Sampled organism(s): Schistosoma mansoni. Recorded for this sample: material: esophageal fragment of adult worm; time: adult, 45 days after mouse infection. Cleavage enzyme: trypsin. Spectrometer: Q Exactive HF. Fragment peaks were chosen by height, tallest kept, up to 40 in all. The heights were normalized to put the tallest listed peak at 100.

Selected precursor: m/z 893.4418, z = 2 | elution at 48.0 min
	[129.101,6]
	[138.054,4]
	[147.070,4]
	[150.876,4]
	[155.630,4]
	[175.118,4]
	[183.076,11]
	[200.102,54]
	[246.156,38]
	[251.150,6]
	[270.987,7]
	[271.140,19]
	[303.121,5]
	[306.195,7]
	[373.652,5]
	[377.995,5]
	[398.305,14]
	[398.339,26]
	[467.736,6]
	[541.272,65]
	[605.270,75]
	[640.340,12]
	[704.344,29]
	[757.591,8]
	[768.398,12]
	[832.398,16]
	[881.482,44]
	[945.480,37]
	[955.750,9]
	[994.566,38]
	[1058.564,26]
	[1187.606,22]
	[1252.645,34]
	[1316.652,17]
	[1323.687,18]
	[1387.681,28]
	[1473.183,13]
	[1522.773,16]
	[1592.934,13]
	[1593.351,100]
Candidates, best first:
1. AQAQAEEIIQVPM[Oxidation]DAR (prob. 0.99)
Molecular formula: C74H124N22O27S | Monoisotopic mass: 1784.8727 Da | Share of listed intensity explained: 71% | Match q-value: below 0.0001 | Measured neutral mass: 1784.869 Da
Fragment ions: 605.27 y5, 541.27 y5-CH4SO, 200.10 b2, 881.48 y8-CH4SO, 994.57 y9-CH4SO, 246.16 y2, 945.48 y8, 1252.65 y11-CH4SO, 704.34 y6, 1387.68 y12, 1058.56 y9, 1187.61 y10, 271.14 b3, 1323.69 y12-CH4SO, 1316.65 y11, 1522.77 y14-CH4SO, 832.40 y7, 640.34 y6-CH4SO, 768.40 y7-CH4SO, 183.08 b2-NH3, 175.12 y1